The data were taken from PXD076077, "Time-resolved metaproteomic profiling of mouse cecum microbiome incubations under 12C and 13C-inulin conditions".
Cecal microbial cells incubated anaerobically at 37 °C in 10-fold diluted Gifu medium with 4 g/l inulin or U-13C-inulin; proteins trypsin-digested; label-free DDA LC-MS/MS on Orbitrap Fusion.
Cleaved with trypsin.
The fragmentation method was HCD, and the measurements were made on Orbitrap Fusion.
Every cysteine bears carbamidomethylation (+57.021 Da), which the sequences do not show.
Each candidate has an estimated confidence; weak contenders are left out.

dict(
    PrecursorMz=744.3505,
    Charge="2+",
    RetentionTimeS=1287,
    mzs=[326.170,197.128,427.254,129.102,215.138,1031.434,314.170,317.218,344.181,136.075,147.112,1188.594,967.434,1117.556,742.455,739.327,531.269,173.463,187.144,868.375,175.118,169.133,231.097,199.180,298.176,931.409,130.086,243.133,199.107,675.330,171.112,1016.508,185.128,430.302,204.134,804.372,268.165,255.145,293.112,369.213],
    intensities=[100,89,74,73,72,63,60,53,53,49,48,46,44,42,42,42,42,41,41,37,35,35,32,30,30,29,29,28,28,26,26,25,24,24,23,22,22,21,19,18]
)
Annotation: 147.112 [y1 +K], 739.327 [y7], 868.375 [y8 +E], 1031.434 [y9 +Y], 215.138 [b2 +IT], 344.181 [b3 +E], 129.102 [y1-H2O], 130.086 [y1-NH3], 675.330 [y7-CH4SO], 804.372 [y8-CH4SO], 967.434 [y9-CH4SO], 197.128 [b2-H2O], 326.170 [b3-H2O], 187.144 [a2], 136.075 [immonium Y]
Rank 1: ITEIYEGTSEAM[Oxidation]K, 99%
Mods: oxidation on M12
Molecular formula: C63H102N14O25S
Theoretical neutral mass: 1486.6861 Da
Error: +0.2 ppm
Matched intensity: 48%
Bonds covered: 6 of 12
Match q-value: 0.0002
Measured neutral mass: 1486.686 Da
Order not shown by the fragments: I1-T2, G7-M12